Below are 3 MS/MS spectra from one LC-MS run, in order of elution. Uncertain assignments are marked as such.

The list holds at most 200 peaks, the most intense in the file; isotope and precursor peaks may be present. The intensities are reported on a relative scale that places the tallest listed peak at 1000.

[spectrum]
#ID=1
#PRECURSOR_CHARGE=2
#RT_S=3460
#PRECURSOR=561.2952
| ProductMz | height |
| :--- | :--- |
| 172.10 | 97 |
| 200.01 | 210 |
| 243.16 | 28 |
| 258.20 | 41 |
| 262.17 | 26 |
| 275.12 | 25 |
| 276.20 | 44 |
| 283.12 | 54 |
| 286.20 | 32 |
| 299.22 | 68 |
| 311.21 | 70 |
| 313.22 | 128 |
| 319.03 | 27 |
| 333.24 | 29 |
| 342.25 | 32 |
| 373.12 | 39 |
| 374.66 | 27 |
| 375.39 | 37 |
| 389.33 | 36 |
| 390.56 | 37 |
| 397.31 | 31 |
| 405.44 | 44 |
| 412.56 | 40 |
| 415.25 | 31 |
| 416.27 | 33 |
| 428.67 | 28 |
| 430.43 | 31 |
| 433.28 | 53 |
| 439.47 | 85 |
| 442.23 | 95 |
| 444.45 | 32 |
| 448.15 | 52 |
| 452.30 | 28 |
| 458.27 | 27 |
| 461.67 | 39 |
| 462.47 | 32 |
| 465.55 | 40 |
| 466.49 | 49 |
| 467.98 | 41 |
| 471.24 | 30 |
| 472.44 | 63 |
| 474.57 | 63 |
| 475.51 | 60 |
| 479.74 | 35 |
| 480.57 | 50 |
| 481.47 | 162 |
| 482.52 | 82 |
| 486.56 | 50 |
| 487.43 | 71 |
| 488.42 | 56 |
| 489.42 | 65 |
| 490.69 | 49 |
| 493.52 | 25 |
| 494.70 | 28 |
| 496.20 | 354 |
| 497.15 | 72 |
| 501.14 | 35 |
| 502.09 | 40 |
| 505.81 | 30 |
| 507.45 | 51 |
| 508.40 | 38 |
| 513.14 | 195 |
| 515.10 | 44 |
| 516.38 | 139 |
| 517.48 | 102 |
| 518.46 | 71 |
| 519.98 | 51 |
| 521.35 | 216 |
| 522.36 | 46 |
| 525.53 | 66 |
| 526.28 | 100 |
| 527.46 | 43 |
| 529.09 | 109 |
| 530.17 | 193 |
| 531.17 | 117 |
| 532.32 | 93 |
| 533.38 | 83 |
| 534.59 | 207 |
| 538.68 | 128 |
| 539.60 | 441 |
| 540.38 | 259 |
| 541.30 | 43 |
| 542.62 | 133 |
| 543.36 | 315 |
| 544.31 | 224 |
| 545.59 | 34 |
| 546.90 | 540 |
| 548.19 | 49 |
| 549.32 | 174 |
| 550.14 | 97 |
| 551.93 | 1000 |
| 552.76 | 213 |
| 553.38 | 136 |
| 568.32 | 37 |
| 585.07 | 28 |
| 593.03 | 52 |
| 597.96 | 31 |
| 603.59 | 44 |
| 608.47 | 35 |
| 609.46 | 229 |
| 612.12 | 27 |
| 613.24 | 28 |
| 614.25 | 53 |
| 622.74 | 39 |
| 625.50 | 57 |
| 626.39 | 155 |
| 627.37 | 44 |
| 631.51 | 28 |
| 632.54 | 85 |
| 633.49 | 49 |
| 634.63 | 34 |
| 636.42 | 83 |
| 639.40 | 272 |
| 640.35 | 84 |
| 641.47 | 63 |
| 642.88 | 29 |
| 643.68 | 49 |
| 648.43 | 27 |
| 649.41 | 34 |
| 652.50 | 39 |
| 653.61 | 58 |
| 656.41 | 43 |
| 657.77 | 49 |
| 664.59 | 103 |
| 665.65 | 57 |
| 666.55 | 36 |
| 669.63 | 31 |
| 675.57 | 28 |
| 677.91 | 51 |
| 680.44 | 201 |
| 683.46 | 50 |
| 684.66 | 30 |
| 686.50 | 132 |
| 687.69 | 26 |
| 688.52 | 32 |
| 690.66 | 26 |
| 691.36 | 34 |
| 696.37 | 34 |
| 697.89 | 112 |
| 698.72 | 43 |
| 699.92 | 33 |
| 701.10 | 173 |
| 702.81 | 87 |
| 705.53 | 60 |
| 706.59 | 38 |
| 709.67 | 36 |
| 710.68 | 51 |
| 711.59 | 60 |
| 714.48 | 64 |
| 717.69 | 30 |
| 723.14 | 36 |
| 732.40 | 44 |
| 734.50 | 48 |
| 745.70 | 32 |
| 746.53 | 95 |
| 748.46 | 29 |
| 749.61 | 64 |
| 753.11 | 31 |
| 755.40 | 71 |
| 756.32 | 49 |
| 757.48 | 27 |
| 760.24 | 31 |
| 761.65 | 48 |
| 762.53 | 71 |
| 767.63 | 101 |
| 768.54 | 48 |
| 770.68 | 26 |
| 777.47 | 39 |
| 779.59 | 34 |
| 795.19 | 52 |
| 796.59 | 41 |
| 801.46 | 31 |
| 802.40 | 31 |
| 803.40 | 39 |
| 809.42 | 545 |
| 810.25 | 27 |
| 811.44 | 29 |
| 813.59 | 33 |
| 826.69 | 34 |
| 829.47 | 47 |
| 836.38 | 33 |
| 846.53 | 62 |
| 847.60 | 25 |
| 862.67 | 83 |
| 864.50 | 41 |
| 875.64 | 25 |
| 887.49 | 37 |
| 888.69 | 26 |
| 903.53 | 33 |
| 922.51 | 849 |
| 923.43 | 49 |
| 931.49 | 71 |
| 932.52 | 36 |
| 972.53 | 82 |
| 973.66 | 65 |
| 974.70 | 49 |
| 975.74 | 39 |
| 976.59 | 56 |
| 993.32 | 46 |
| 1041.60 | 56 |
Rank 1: [Carbamidomethyl]-AAIEALGYEK 0.70
Peak labels: 551.93 = parent-H2O^2+, 922.51 = y8, 809.42 = y7, 496.20 = y4, 609.46 = y5, 200.01 = b2, 680.44 = y6, 513.14 = b5, 626.39 = b6, 313.22 = b3, 172.10 = a2, 442.23 = b4, 439.47 = y3, 497.15 = y4 isotope, 846.53 = b8, 683.46 = b7, 923.43 = y8 isotope, 627.37 = b6 isotope, 276.20 = y2, 810.25 = y7 isotope, 847.60 = b8 isotope

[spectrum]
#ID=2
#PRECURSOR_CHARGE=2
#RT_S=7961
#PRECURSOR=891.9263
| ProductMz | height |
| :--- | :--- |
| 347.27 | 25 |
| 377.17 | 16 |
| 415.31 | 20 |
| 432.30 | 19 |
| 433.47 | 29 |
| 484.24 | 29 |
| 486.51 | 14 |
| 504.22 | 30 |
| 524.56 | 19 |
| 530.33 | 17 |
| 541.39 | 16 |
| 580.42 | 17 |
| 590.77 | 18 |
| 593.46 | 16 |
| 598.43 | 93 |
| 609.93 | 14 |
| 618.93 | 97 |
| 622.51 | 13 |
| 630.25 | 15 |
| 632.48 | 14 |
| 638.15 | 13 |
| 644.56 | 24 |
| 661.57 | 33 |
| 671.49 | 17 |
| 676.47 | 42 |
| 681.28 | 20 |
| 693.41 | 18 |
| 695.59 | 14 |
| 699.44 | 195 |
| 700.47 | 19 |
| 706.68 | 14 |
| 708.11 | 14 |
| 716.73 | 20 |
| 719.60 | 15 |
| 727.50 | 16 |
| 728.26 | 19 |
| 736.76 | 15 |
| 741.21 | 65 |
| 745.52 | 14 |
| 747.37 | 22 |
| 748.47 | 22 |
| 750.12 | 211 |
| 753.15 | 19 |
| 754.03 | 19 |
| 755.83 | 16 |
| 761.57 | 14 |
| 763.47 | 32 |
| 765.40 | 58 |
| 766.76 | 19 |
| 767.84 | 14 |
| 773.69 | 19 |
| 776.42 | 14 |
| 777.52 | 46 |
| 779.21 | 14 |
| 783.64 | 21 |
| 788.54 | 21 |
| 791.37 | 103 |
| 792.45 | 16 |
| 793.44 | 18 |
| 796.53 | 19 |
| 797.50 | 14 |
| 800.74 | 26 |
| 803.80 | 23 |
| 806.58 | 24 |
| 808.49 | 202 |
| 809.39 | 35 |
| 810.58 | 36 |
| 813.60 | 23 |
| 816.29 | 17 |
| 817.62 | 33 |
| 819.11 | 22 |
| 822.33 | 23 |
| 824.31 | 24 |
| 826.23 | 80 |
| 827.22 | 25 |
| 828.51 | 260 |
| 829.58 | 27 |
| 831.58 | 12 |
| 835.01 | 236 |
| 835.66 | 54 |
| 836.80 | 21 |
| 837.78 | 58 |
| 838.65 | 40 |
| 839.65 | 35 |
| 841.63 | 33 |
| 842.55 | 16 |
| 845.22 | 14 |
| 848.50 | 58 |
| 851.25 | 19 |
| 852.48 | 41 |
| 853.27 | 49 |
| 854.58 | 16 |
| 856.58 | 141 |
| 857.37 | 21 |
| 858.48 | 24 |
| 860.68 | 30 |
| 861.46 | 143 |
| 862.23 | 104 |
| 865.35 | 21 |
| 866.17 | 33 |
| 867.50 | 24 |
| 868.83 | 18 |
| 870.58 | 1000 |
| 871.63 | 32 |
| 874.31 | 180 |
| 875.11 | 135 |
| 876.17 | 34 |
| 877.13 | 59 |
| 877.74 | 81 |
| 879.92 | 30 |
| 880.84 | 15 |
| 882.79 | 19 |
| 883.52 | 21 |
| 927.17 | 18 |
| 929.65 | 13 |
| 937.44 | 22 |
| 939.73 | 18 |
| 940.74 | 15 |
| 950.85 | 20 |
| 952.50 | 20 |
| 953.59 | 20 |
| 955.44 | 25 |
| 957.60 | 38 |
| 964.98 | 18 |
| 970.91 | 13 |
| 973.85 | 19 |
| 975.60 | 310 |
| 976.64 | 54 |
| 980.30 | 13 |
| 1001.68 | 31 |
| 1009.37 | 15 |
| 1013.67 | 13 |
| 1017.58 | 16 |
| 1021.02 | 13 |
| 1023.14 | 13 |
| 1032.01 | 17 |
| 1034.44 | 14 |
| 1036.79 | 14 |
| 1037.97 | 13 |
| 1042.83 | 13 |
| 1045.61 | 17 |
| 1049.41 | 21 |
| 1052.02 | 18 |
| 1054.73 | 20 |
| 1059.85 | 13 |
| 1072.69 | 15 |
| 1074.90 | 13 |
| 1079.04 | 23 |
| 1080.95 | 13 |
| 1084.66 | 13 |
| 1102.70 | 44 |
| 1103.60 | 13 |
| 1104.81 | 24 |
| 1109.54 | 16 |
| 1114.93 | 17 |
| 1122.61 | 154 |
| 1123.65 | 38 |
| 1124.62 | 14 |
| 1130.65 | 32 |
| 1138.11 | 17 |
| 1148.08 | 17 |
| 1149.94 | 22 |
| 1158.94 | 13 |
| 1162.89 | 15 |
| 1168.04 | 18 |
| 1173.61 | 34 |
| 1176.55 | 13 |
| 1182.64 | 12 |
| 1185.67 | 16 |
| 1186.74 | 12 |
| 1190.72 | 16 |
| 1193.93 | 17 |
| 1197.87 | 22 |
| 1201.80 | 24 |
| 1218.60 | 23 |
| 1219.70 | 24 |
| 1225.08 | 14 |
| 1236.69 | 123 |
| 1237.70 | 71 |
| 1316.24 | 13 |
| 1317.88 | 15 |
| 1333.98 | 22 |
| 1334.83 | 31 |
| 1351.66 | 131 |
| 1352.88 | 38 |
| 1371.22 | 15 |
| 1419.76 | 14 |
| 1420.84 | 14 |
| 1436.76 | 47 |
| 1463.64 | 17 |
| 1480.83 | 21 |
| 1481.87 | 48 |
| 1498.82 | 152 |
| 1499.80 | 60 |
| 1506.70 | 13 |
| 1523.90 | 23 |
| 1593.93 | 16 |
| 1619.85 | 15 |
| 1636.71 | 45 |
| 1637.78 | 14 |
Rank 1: [Carbamyl]-AGIFDNFFETGGHSLK 0.80
Peak labels: 975.60 = y9, 828.51 = y8, 835.01 = y15^2+, 750.12 = y13^2+, 808.49 = b7, 699.44 = y7, 1122.61 = y10, 1498.82 = y13, 1351.66 = y12, 1236.69 = y11, 791.37 = b7-NH3, 618.93 = y11^2+, 598.43 = y6, 826.23 = y15-H2O^2+, 1237.70 = y11 isotope, 1499.80 = y13 isotope, 976.64 = y9 isotope, 1436.76 = b13, 1123.65 = y10 isotope, 957.60 = y9-H2O, 809.39 = b7 isotope, 829.58 = y8 isotope, 955.44 = b8, 347.27 = y3, 1219.70 = y11-NH3, 1218.60 = y11-H2O, 937.44 = b8-H2O, 1480.83 = y13-H2O, 700.47 = y7 isotope, 792.45 = b7-NH3 isotope

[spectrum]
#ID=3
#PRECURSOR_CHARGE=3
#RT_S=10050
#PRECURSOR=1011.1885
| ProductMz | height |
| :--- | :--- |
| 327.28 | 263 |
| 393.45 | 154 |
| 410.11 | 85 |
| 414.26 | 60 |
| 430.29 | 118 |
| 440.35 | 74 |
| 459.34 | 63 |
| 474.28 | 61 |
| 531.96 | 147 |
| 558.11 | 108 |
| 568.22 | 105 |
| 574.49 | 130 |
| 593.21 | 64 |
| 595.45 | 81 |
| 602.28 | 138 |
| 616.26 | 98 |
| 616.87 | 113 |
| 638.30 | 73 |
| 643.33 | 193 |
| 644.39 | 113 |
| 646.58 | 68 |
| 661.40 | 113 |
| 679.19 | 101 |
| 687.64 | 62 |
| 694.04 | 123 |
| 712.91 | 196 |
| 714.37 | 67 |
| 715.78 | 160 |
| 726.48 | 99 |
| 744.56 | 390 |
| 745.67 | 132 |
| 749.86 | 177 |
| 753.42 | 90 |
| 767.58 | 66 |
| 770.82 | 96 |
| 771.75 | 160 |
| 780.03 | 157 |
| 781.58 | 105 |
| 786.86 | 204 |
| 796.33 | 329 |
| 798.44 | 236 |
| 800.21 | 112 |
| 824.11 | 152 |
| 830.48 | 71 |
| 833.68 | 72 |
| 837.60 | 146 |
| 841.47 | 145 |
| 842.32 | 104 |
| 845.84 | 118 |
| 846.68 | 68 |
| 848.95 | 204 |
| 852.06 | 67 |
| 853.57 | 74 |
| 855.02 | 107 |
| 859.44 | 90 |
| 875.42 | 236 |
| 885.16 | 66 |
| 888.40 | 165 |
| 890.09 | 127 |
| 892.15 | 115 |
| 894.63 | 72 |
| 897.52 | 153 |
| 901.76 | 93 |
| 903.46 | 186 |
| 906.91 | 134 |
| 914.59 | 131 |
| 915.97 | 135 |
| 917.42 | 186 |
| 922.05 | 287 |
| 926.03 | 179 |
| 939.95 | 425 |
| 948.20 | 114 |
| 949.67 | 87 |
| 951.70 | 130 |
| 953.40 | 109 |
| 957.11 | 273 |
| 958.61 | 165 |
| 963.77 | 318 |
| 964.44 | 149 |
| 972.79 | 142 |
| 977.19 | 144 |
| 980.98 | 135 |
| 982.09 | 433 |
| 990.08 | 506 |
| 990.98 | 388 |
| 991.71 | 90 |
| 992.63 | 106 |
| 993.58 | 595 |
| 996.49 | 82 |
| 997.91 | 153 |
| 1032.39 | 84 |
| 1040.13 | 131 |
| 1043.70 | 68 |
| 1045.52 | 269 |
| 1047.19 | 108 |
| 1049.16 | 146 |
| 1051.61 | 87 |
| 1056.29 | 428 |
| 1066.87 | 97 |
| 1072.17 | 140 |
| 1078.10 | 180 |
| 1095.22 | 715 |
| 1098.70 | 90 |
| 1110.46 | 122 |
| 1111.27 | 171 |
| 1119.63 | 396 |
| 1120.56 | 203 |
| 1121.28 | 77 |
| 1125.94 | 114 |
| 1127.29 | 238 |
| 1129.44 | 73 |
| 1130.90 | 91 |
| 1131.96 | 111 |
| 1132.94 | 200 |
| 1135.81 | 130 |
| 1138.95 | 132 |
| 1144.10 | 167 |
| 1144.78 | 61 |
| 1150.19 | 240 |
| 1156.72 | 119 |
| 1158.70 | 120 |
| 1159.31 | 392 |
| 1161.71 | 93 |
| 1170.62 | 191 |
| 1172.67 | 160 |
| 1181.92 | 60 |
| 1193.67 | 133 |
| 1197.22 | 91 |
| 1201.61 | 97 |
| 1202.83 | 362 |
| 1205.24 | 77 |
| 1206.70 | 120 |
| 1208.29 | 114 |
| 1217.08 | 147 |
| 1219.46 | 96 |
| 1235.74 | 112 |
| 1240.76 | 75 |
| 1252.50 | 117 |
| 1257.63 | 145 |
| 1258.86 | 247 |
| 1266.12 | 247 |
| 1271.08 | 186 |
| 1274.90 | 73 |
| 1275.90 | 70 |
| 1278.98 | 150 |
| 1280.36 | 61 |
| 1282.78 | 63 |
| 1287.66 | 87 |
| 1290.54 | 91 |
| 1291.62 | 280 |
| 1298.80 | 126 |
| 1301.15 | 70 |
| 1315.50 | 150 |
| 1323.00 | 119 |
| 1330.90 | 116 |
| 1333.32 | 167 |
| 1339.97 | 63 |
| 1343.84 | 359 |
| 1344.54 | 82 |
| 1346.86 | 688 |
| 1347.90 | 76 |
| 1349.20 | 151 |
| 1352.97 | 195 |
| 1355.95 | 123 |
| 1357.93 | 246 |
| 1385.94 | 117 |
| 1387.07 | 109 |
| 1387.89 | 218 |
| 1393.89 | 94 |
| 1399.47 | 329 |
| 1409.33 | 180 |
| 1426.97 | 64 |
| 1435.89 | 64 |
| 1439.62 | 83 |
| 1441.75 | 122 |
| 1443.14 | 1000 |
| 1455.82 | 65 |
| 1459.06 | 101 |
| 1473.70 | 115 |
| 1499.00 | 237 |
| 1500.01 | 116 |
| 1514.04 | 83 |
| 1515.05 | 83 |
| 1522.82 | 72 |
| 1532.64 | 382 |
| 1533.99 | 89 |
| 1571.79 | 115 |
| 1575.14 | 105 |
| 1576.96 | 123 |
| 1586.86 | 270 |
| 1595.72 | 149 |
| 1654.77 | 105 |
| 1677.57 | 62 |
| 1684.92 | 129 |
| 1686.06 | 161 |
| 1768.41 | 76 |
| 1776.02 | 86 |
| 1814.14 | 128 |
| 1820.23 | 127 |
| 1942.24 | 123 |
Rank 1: NLVFQIGAN[Deamidated]ATQQISVNIEDMGADALGIK 0.75 or NLVFQIGANATQQISVNIEDMGADALGIK selected as M+1 0.10 or NLVFQIGANATQQ[Deamidated]ISVNIEDMGADALGIK 0.05
Species: Bacillus subtilis
Peak labels for the leading candidate: 1443.14 = b28^2+, 1095.22 = y21^2+, 1346.86 = y13, 1119.63 = y11, 1159.31 = y23^2+, 744.56 = y8, 1532.64 = y15, 957.11 = b18^2+, 1586.86 = b15, 327.28 = b3, 1258.86 = b12, 875.42 = y9, 1120.56 = y11 isotope, 958.61 = b9, 1686.06 = b16, 602.28 = b5, 745.67 = y8 isotope, 951.70 = y18^2+, 430.29 = y4, 616.26 = y6, 1130.90 = y22^2+ or b11, 1347.90 = y13 isotope, 1240.76 = b12-H2O, 1144.78 = b21^2+, 474.28 = b4

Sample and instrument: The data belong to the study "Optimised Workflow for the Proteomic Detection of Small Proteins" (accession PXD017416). Material from Bacillus subtilis subsp. subtilis str. 168 was analysed. Sample details: strain: 168 trp+; material: cells; extract: Lys-C digest; method: LTQ Orbitrap Elite, CID. Fragmentation technique: CID. Fragments were measured at unit resolution, so match them within 0.5 m/z.